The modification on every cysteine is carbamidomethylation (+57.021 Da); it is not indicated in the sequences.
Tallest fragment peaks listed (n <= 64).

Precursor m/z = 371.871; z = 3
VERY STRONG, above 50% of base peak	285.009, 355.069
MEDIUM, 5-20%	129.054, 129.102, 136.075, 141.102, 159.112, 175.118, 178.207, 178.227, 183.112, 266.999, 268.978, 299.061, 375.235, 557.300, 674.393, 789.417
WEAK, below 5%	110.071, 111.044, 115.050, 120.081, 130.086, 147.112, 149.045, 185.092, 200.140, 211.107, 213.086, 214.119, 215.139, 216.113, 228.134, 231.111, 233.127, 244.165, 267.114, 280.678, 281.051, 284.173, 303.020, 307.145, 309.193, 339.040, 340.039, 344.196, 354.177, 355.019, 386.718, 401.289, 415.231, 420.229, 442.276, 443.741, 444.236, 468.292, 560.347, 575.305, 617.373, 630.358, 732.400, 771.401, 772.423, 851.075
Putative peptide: LNPDGK[GG]SIR (confidence 0.90)
Mods: a diglycine remnant of ubiquitin on K6
Share of listed intensity explained: 14%
Cleavages seen: 6 of 8
Measured neutral mass: 1112.591 Da
Order taken from the database: L1-N2, S7-I8
Peak identities: 789.417 y6 | 674.393 y5 | 375.235 y3 | 175.118 y1 | 557.300 precursor++ | 443.741 y7++ | 228.134 b2 | 211.107 b2-NH3 | 617.373 y4 | 200.140 a2 | 309.193 y4++

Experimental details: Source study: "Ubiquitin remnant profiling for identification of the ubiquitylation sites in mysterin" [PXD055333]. Taxonomy: Homo sapiens. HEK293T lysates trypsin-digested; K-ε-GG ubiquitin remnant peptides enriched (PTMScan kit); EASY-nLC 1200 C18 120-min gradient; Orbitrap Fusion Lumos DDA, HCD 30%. Sample details: strain: HEK293T; material: cells; genotype: mysterin wild type overexpression; extract: K-ε-GG ubiquitin remnant peptide enrichment. The sample was digested using trypsin. The instrument in this experiment was Orbitrap Fusion Lumos; ions were fragmented by HCD.